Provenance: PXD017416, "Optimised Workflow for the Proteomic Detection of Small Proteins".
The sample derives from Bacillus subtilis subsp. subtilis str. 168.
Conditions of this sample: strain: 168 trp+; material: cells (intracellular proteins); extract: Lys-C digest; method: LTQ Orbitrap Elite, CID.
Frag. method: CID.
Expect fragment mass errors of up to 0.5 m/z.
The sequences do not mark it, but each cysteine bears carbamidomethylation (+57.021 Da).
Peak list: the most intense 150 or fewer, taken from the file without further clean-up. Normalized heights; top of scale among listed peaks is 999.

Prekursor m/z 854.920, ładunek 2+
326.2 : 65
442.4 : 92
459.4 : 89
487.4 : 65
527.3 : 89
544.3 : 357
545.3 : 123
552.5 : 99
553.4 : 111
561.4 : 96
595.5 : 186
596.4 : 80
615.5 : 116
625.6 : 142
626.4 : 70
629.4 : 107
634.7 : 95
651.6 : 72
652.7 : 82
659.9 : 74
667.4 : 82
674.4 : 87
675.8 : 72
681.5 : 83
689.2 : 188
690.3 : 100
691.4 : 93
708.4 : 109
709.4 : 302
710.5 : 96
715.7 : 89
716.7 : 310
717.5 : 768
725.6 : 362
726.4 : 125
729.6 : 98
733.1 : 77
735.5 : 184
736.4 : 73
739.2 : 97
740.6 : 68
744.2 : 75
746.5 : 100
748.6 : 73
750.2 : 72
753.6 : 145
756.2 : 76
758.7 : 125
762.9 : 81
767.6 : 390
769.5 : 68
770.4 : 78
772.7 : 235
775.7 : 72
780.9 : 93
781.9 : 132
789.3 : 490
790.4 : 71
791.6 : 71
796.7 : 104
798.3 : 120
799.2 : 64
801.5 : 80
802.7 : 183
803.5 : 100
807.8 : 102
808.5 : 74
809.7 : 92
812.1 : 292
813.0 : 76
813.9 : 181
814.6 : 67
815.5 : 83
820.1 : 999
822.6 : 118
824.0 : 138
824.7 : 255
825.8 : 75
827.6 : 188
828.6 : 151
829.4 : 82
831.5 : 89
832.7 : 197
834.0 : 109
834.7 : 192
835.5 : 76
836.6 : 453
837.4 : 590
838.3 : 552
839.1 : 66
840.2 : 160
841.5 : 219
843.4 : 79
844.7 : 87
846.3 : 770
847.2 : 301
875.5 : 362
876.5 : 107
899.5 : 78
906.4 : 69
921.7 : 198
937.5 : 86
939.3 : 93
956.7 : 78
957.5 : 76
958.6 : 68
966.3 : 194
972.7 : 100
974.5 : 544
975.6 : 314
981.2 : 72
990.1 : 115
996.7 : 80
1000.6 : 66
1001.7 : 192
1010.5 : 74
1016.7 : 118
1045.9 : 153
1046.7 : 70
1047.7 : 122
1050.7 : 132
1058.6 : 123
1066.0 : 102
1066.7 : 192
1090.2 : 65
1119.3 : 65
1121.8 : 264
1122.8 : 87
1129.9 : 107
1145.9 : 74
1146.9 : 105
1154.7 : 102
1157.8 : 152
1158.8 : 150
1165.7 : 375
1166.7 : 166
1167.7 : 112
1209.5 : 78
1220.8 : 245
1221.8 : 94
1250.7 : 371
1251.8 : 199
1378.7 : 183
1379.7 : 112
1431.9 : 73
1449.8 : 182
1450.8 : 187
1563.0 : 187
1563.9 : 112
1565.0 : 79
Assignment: RTGNDAMEVFEQALK [secure, 99%]
Chemical formula: C72H117N21O25S | Share of listed intensity explained: 27% | Backbone bonds with an ion: 7 of 14 | Neutral mass: 1707.825 Da | Cleavage: one end was not made by the enzyme | Order not fixed by the main ion series: R1-D5, M7-E8, F10-E11, L14-K15
Peaks accounted for:
precursor-H2O^2: 846.3
y(6)-H2O or y(13)-H2O^2: 717.5
b(9): 974.5
y(10): 1165.7
b(11): 1250.7
b(8): 875.5
b(13)^2: 725.6
b(5): 544.3
b(9) iso1: 975.6
b(11) iso1: 1251.8
y(7): 834.7
b(13) iso1: 1450.8
y(6): 735.5
b(12): 1378.7
b(13): 1449.8
y(10) iso1: 1166.7
b(5) iso1: 545.3
b(6): 615.5
b(12) iso1: 1379.7
b(8) iso1: 876.5
y(4)-NH3: 442.4
b(5)-NH3: 527.3
y(4): 459.4
y(7) iso1: 835.5
y(6) iso1: 736.4